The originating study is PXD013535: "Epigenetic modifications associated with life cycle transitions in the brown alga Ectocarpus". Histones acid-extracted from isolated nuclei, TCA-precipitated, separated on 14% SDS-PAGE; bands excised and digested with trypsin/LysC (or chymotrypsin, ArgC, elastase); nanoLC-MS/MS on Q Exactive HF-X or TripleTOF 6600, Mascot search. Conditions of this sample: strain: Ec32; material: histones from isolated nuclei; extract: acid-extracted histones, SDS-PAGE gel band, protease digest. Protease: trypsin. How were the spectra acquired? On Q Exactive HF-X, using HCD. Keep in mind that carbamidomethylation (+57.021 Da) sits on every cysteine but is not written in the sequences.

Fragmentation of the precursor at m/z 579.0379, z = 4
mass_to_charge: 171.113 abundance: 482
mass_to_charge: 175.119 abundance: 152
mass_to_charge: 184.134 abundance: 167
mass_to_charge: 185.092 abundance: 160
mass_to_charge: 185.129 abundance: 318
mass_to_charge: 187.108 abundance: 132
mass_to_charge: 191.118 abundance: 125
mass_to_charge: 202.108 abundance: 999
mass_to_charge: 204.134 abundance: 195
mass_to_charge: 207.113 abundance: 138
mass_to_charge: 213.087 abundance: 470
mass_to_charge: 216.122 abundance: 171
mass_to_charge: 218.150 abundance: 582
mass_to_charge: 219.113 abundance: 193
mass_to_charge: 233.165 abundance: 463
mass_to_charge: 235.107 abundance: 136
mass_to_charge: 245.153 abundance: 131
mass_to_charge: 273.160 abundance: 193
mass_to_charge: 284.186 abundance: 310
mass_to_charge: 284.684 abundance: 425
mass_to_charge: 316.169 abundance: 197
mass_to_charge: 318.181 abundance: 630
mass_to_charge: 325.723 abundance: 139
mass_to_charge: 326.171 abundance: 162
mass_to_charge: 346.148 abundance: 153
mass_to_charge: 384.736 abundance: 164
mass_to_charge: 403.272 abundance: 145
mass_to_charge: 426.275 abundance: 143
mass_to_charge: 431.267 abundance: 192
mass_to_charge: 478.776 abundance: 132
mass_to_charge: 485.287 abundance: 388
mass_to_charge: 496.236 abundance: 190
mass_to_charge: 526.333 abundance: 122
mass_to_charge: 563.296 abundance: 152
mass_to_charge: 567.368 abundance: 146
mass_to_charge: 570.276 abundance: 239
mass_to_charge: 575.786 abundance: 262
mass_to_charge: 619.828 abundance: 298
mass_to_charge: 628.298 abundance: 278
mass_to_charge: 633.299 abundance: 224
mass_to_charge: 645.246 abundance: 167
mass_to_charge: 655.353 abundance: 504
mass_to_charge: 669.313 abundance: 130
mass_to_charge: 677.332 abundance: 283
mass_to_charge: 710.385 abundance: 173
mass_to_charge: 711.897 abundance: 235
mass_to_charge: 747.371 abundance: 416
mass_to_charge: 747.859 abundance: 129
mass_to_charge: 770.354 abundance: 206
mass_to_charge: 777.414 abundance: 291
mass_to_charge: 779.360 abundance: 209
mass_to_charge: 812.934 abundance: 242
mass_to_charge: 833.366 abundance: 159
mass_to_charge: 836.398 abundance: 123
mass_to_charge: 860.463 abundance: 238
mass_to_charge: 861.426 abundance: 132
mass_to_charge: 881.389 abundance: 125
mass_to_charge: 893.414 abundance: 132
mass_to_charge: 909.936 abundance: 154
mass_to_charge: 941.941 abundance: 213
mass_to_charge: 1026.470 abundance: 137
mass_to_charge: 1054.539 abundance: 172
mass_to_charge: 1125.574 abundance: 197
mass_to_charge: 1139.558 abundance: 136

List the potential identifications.
VAFIPDLGM[Oxidation]DVIQQHHYDAK
Confidence: 99%

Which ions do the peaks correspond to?
171.113  b2
218.150  y2
318.181  b3
326.171  int IPD
403.272  a4
431.267  b4
496.236  y4
628.298  y16+++
633.299  y5
677.332  y11++
770.354  y6
779.360  y13++
881.389  y7-NH3
893.414  y15++
909.936  y16-CH4SO++
941.941  y16++
1026.470  y8
1139.558  y9